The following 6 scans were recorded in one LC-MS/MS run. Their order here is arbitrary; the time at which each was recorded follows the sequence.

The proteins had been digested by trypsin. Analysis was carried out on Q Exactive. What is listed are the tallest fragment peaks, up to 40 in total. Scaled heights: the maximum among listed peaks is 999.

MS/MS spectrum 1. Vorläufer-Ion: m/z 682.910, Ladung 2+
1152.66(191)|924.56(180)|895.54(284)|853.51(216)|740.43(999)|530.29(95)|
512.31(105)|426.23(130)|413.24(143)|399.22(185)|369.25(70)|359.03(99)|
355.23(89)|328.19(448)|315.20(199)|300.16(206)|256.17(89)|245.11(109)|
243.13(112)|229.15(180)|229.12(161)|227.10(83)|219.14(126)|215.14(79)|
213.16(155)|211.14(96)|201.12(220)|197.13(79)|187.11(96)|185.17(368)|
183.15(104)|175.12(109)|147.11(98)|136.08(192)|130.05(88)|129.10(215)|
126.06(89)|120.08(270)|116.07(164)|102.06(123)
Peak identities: 147.11 -> y1 +K, 315.20 -> y3 +PA, 530.29 -> y5 +NT, 740.43 -> y7 +PI, 853.51 -> y8 +I, 924.56 -> y9 +A, 1152.66 -> y11 +DL, 213.16 -> b2 +IV, 328.19 -> b3 +D, 512.31 -> b5 +LA, 129.10 -> y1-H2O, 201.12 -> y2-NH3, 399.22 -> y4-NH3, 185.17 -> a2, 183.15 -> internal IP-CO, 211.14 -> internal IP, 229.12 -> internal DL, 300.16 -> internal DLA, 413.24 -> internal DLAI, 426.23 -> internal PINT
Interpretation: IVDLAIPINTPAK (99%)
Elution time: 87.3 minutes

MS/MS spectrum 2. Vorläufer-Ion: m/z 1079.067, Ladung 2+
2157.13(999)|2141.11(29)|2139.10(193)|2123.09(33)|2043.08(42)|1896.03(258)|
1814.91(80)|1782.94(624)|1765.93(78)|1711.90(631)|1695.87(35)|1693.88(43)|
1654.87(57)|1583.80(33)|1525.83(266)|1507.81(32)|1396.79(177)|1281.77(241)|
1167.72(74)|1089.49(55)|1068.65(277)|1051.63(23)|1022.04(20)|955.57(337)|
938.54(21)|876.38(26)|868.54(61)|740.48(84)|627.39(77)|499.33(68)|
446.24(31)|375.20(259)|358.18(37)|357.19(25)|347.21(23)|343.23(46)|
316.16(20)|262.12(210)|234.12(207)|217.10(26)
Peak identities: 343.23 -> y3 +PVK, 499.33 -> y4 +R, 627.39 -> y5 +Q, 740.48 -> y6 +I, 868.54 -> y7 +Q, 955.57 -> y8 +S, 1068.65 -> y9 +I, 1167.72 -> y10 +V, 1281.77 -> y11 +N, 1396.79 -> y12 +D, 1525.83 -> y13 +E, 1654.87 -> y14 +E, 1711.90 -> y15 +G, 1782.94 -> y16 +A, 1896.03 -> y17 +L, 2043.08 -> y18 +F, 1022.04 -> y18 2+, 262.12 -> b2 +NF, 375.20 -> b3 +L, 446.24 -> b4 +A, 876.38 -> b8, 1089.49 -> b10 +NV, 1814.91 -> b16, 938.54 -> y8-NH3, 1051.63 -> y9-NH3, 1507.81 -> y13-H2O, 1693.88 -> y15-H2O, 357.19 -> b3-H2O, 358.18 -> b3-NH3, 234.12 -> a2, 347.21 -> a3, 2157.13 -> precursor
Interpretation: NFLAGEEDNVISQIQRPVK (99%)
Elution time: 87.8 minutes

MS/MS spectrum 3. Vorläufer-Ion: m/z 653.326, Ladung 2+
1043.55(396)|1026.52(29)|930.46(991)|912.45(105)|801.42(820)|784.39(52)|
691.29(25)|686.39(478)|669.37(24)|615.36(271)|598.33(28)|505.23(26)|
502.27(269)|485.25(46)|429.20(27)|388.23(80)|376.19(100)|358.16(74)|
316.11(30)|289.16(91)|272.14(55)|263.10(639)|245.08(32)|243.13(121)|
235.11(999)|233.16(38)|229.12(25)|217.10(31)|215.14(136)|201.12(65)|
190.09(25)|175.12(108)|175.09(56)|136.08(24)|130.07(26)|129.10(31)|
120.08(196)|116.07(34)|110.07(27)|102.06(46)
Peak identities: 175.12 -> y1 +R, 289.16 -> y2 +N, 388.23 -> y3 +V, 502.27 -> y4 +N, 615.36 -> y5 +L, 686.39 -> y6 +A, 801.42 -> y7 +D, 930.46 -> y8 +E, 1043.55 -> y9 +L, 263.10 -> b2 +DF, 376.19 -> b3 +L, 505.23 -> b4 +E, 691.29 -> b6 +DA, 272.14 -> y2-NH3, 485.25 -> y4-NH3, 598.33 -> y5-NH3, 669.37 -> y6-NH3, 784.39 -> y7-NH3, 912.45 -> y8-H2O, 1026.52 -> y9-NH3, 235.11 -> a2, 215.14 -> internal LE-CO, 243.13 -> internal LE, 245.08 -> internal ED, 316.11 -> internal EDA, 358.16 -> internal LED, 429.20 -> internal LEDA, 102.06 -> imm E, 120.08 -> imm F
Interpretation: DFLEDALNVNR (99%)
Elution time: 91.7 minutes

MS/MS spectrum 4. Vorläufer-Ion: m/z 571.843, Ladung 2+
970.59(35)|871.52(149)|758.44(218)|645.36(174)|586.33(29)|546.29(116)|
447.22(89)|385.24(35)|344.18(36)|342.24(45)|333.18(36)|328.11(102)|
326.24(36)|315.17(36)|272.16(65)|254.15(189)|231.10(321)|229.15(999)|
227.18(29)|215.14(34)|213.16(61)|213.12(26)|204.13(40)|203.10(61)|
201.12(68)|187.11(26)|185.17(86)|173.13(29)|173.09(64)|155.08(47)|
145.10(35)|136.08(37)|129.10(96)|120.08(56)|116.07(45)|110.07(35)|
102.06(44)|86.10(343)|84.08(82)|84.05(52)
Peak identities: 204.13 -> y2 +GK, 333.18 -> y3 +E, 447.22 -> y4 +N, 546.29 -> y5 +V, 645.36 -> y6 +V, 758.44 -> y7 +L, 871.52 -> y8 +I, 970.59 -> y9 +V, 173.09 -> b2 +AT, 272.16 -> b3 +V, 385.24 -> b4 +I, 129.10 -> y1-H2O, 187.11 -> y2-NH3, 315.17 -> y3-H2O, 155.08 -> b2-H2O, 254.15 -> b3-H2O, 145.10 -> a2, 173.13 -> internal TV-CO, 185.17 -> internal VI-CO, 201.12 -> internal TV, 213.16 -> internal VI, 227.18 -> internal IL, 326.24 -> internal VIL, 84.05 -> imm E-H2O, 84.08 -> imm K-NH3, 86.10 -> imm L/I, 102.06 -> imm E
Interpretation: ATVILVVNEGK (99%)
Elution time: 62.8 minutes

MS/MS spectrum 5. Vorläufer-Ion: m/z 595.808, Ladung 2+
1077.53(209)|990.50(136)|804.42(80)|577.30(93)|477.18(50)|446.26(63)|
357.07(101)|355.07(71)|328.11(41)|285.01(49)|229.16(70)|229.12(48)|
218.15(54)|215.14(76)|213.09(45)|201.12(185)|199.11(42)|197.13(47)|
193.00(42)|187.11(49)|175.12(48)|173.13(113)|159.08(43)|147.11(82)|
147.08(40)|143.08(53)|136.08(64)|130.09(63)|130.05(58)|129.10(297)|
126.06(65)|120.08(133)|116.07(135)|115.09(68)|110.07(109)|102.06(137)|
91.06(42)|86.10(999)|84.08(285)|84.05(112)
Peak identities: 147.11 -> y1 +K, 218.15 -> y2 +A, 446.26 -> y4 +VE, 577.30 -> y5 +M, 804.42 -> y7 +NL, 990.50 -> y9 +GE, 1077.53 -> y10 +S, 201.12 -> b2 +IS, 129.10 -> y1-H2O, 130.09 -> y1-NH3, 173.13 -> a2, 229.12 -> internal VE, 84.05 -> imm E-H2O, 84.08 -> imm K-NH3, 86.10 -> imm L/I, 102.06 -> imm E
Interpretation: ISGENLMVEAK (99%)
Elution time: 55.5 minutes

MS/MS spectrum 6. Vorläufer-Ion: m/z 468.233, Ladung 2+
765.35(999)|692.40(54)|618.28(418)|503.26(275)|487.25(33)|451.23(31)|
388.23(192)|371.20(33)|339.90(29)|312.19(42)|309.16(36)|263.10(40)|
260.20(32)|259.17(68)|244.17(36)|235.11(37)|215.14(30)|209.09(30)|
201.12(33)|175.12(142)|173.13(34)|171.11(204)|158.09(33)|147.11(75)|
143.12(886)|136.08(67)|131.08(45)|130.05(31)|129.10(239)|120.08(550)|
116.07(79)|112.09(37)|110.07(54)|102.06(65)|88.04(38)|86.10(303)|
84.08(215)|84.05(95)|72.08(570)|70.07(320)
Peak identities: 175.12 -> y1 +R, 388.23 -> y3 +NV, 503.26 -> y4 +D, 618.28 -> y5 +D, 765.35 -> y6 +F, 171.11 -> b2 +AV, 158.09 -> y1-NH3, 371.20 -> y3-NH3, 143.12 -> a2, 235.11 -> internal FD-CO, 263.10 -> internal FD, 72.08 -> imm V, 88.04 -> imm D, 112.09 -> imm R-NH3, 120.08 -> imm F
Interpretation: AVFDDNVR (99%)
Elution time: 40.5 minutes